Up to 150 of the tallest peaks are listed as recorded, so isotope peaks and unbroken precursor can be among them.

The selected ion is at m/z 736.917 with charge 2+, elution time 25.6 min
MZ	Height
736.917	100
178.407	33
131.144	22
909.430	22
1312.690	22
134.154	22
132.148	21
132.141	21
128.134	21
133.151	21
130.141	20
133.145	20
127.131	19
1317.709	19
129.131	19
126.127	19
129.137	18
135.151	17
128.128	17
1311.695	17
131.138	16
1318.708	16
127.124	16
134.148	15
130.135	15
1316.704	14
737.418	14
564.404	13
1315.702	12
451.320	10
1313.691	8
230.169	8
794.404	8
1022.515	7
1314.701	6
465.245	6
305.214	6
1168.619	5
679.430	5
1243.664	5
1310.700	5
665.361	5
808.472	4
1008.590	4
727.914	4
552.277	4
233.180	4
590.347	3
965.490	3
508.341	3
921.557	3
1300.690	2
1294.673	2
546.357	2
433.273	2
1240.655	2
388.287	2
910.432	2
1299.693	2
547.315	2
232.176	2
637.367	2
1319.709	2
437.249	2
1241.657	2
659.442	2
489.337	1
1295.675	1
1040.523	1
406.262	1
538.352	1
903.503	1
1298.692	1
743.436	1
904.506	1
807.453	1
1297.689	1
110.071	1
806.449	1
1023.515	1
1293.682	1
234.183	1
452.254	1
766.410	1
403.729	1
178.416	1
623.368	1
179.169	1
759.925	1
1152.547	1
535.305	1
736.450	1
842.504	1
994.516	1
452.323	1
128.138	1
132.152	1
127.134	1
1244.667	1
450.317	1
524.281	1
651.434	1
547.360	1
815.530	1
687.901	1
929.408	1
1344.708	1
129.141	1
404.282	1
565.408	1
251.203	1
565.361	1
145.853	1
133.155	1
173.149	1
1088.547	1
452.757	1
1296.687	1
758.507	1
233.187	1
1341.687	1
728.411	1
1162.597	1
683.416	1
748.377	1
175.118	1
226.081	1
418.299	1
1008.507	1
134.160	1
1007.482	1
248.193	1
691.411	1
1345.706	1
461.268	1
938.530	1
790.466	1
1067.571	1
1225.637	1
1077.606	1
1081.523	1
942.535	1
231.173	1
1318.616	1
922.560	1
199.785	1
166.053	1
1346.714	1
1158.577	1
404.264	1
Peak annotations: y1 +K[TMTpro] 451.320, y2 +L 564.404, y3 +D 679.430, y4 +E 808.472, y5 +L 921.557, y6 +S 1008.590, b1 +[TMTpro]-C[Carbamidomethyl] 465.245, b2 +S 552.277, b3 +L 665.361, b4 +E 794.404, b5 +D 909.430, b6 +L 1022.515, y4-H2O 790.466, a1 437.249, a2 524.281, a3 637.367, a4 766.410, a6 994.516, prec-H2O++ 727.914, prec++ 736.917, intact tag 305.214, reporter 126.127, reporter 127.124, reporter 127.131, reporter 127.134, reporter 128.128, reporter 128.134, reporter 128.138, reporter 129.131, reporter 129.137, reporter 129.141, reporter 130.135, reporter 130.141, reporter 131.138, reporter 131.144, reporter 132.141, reporter 132.148, reporter 132.152, reporter 133.145, reporter 133.151, reporter 133.155, reporter 134.148, reporter 134.154, reporter 134.160, reporter 135.151, y1 isotope 452.323, y2 isotope 565.408, prec-H2O++ isotope 728.411, prec++ isotope 737.418, b5 isotope 910.432, y5 isotope 922.560, b6 isotope 1023.515
Best match: [TMTpro]-C[Carbamidomethyl]SLEDLK[TMTpro]
Confidence: high
Other possibilities: none
Cleavages seen: 6 of 6
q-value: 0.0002
Species: Homo sapiens

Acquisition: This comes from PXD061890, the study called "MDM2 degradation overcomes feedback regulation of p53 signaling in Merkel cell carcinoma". The sample was taken from Homo sapiens. Cleavage enzyme: trypsin. Spectra were acquired by HCD fragmentation; the instrument was Orbitrap Fusion Lumos.